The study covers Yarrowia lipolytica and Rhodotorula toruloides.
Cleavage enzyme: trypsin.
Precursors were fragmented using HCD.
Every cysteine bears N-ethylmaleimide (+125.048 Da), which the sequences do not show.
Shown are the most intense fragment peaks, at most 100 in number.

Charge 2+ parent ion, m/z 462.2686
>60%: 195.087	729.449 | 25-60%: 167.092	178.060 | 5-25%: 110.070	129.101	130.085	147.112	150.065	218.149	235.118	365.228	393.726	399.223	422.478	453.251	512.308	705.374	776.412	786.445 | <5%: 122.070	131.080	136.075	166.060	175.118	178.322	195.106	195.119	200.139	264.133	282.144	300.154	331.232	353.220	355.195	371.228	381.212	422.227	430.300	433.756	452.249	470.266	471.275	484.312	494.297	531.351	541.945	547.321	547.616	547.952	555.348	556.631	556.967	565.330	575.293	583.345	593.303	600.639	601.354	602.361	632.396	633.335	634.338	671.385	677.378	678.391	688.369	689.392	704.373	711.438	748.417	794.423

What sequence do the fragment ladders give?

The precursor sits at m/z 462.2686 with charge 2+, so the neutral mass is 922.523 Da.

y-ion series, C-terminus onward, starting at 19.018 (water plus a proton):
y1 147.112: +128.094 = K
y2 218.149: +71.037 = A
y3 331.232: +113.083 = L/I
y4 430.300: +99.068 = V
y5 531.351: +101.051 = T
y6 632.396: +101.045 = T
y7 729.449: +97.053 = P
Interval from the last y ion to the full peptide (MH+): 194.08 = maybe G + H; order not shown

From a start of one proton (1.007), the b ions read from the N-terminal end:
b2 195.087: +194.080 = maybe G + H; order not shown
b(n) 593.303: +398.216 = a gap that this step does not resolve
Subtract the last b ion from the whole peptide (MH+, less water): 312.22 = tentatively R + R

From these steps alone: <gap 194.080>PTTVLAK. Mass does not tell L from I, so L stands for either.

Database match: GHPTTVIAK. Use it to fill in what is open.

194.080: GH, 194.080 by calculation
Its calculated mass is 922.524 Da, and the precursor gives 922.523.

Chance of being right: 99%
Peak identities: y1 (147.11), y2 (218.15), y3 (331.23), y4 (430.30), y5 (531.35), y6 (632.40), y7 (729.45), y7 2+ (365.23), y8 2+ (433.76), b2 (195.09), b6 (593.30), y1-H2O (129.10), y1-NH3 (130.09), y2-H2O (200.14), y7-H2O (711.44), b6-H2O (575.29), b7-H2O (688.37), a2 (167.09), internal HP (235.12), internal PTT-H2O (282.14), internal PTT (300.15), internal PTTV (399.22), internal PTTVI (512.31), internal PTTVIA (583.35), immonium H (110.07)